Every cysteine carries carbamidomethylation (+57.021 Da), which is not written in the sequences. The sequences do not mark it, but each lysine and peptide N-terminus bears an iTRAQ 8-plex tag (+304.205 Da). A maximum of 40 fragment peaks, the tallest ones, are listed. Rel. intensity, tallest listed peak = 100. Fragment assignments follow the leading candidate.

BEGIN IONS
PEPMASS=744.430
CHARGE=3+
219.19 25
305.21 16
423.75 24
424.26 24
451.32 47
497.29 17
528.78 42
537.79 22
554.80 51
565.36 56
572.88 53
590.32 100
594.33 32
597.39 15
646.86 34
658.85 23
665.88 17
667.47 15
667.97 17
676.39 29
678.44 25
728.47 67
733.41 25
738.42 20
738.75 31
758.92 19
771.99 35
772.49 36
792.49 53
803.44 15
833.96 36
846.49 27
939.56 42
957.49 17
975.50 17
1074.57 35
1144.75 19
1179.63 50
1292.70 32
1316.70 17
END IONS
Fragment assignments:
- 451.32: y_1 +K
- 565.36: y_2 +N
- 678.44: y_3 +L
- 792.49: y_4 +N
- 939.56: y_5 +F
- 733.41: b_5
- 846.49: b_6 +L
- 1179.63: b_9 +FDA
- 1292.70: b_10 +L
- 738.42: p-H2O^3
- 738.75: p-NH3^3
- 305.21: whole tag
Peptide call: NVSGALFDALFNLNK, almost certain
Formula: C88[13C]14H163N25[15N]2O28; Theoretical neutral mass: 2230.2571 Da; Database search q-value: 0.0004; Protein: PP2A regulatory subunit B'' EF-hand domain-containing protein (PTTT1_LOCUS18343, A0A8J9X5U6); Taxon: Phaeodactylum tricornutum

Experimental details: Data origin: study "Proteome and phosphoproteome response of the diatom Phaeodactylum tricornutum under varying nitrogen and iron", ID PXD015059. Source species: Phaeodactylum tricornutum. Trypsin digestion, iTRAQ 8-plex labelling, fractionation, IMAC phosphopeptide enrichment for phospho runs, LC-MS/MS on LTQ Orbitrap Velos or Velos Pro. The sample: material: cells. Protease for the digest: trypsin. Which instrument? LTQ Orbitrap Velos.